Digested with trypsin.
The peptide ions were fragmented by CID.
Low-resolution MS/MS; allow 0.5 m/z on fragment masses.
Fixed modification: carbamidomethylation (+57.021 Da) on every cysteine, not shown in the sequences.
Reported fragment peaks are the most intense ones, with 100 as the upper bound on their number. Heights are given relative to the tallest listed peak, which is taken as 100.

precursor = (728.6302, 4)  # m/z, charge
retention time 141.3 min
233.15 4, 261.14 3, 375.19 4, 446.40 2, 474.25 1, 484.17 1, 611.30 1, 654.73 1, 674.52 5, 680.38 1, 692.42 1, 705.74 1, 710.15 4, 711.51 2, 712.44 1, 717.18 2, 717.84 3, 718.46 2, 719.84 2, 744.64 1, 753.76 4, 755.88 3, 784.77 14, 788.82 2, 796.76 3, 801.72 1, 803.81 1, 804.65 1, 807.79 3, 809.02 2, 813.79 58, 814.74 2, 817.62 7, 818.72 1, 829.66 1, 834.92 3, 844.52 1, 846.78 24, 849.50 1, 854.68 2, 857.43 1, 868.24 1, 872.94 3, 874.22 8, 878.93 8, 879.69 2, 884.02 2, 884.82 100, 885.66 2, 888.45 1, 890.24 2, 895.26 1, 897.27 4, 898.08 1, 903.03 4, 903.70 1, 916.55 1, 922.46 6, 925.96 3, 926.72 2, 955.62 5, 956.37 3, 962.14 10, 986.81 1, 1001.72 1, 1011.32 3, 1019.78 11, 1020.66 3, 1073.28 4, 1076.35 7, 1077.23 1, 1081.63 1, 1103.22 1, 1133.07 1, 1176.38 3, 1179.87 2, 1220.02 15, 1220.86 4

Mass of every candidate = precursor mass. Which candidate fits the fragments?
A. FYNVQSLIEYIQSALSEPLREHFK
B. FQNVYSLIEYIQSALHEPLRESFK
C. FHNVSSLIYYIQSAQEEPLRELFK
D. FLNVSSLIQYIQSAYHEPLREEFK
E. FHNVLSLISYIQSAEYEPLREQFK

(D)
Matched fragment ions of the b and y series: 7 for A, 5 for B, 8 for C, 22 for D and 6 for E.

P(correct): 99%
Fragment annotation: 233.15 a2 | 261.14 b2 | 375.19 b3 | 710.15 y11++ | 717.84 y17+++ | 784.77 y19+++ | 813.79 y20+++ | 817.62 y13++ | 846.78 y21+++ | 874.22 y14++ | 878.93 y22-NH3+++ or y22-H2O+++ | 884.82 y22+++ | 955.62 y15++ | 1019.78 y16++ | 1076.35 y17++ | 1176.38 y19++ | 1220.02 y20++